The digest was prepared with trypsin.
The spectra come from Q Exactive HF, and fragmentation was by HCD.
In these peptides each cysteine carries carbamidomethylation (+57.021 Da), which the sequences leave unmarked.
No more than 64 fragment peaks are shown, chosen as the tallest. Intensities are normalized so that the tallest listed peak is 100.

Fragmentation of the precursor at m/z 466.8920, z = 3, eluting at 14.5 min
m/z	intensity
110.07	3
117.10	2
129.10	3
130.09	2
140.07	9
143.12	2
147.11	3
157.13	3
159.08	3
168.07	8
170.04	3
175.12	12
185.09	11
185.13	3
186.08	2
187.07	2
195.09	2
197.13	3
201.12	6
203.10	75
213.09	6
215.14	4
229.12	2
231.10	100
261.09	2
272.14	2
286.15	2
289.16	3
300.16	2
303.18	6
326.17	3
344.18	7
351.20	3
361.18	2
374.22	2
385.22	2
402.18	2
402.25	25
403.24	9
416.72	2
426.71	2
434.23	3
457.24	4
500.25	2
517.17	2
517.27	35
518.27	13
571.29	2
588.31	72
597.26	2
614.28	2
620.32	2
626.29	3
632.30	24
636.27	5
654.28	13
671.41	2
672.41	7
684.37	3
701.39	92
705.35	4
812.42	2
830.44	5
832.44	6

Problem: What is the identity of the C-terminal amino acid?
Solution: R, arginine.

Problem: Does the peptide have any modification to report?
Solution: The answer is no.

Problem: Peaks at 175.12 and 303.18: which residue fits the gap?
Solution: For a gap of 128.06, the match is glutamine (Q), with residue mass 128.06.

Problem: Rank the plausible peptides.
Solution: GHSLSDGLDDVQR (firm)

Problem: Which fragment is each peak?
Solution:
* 110.07 = imm H
* 175.12 = y1
* 195.09 = b2
* 286.15 = y2-NH3
* 303.18 = y2
* 385.22 = y3-NH3
* 402.25 = y3
* 500.25 = y4-NH3
* 517.27 = y4
* 597.26 = b6
* 614.28 = y5-H2O
* 626.29 = a7
* 632.30 = y5
* 636.27 = b7-H2O
* 654.28 = b7
Likely co-fragmented peptide: TEIADLNR (2+, m/z 466.25): b2 231.10, y2 289.16, b3 344.18, y5 588.31, y6 701.39, y7 830.44